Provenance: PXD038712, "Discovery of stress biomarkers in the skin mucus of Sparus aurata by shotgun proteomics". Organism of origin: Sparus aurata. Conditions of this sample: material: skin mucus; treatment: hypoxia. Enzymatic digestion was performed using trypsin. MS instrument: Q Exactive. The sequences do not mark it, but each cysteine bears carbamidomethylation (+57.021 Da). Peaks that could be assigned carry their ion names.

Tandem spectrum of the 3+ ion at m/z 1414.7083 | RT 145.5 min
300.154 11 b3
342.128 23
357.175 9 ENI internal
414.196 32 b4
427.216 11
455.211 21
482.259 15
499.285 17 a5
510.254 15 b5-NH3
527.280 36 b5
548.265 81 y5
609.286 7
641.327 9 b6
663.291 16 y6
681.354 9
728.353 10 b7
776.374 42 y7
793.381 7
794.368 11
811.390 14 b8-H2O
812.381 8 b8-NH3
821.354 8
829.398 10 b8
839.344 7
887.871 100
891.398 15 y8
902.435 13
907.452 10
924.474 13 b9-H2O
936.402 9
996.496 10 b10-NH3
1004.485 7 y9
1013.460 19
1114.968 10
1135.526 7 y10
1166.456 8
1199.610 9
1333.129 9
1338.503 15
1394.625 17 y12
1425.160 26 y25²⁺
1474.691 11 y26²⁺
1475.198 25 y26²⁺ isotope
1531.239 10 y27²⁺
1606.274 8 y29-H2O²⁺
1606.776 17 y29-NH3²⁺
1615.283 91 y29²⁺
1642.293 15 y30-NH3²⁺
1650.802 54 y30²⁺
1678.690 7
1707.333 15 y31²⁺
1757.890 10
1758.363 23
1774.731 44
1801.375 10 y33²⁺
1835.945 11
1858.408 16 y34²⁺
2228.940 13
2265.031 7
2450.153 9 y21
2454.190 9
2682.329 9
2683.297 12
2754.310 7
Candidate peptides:
* AVENINSTIAPALVGQDVSVVEQERIDQMMLDLDGTENK (99%)
Modified residues: none
Elemental formula: C178H297N49O66S2
Calculated monoisotopic mass: 4241.0832 Da
Precursor error: +4.7 ppm
Matched intensity: 59%
Organism: Sparus aurata
Neutral mass: 4241.103 Da